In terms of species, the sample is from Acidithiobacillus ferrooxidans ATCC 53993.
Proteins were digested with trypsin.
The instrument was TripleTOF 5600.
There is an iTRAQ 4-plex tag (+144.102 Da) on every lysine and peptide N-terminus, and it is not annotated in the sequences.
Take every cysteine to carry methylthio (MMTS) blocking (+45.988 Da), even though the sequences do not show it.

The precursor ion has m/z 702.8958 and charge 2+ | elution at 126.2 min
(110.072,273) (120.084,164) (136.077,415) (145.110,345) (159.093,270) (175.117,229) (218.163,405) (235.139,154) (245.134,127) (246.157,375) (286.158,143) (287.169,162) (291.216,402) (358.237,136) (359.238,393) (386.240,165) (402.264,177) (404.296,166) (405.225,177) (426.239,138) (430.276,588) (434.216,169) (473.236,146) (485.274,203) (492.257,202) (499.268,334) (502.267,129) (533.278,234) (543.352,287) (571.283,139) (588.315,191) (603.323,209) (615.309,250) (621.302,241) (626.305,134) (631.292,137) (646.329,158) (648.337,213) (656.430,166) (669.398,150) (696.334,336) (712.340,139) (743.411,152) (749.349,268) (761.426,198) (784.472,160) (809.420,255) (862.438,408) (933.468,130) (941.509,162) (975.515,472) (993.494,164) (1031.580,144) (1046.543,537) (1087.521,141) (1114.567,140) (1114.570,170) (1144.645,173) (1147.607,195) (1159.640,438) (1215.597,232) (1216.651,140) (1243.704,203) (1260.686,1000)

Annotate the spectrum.
- 175.117: y1 +R
- 492.257: y4 +MVS
- 621.302: y5 +E
- 749.349: y6 +Q
- 862.438: y7 +L
- 975.515: y8 +L
- 1046.543: y9 +A
- 1159.640: y10 +I
- 246.157: b1 +T
- 359.238: b2 +I
- 430.276: b3 +A
- 543.352: b4 +L
- 656.430: b5 +L
- 218.163: a1
- 145.110: intact tag

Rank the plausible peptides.
TIALLQEMVSR
How sure: confident, 99%

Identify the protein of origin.
DUF1926 domain-containing protein (DN052_10515, A0A2W1K2A4), residues 66 to 76.

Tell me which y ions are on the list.
y1, y4, y5, y6, y7, y8, y9 and y10.

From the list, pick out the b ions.
b1, b2, b3, b4 and b5.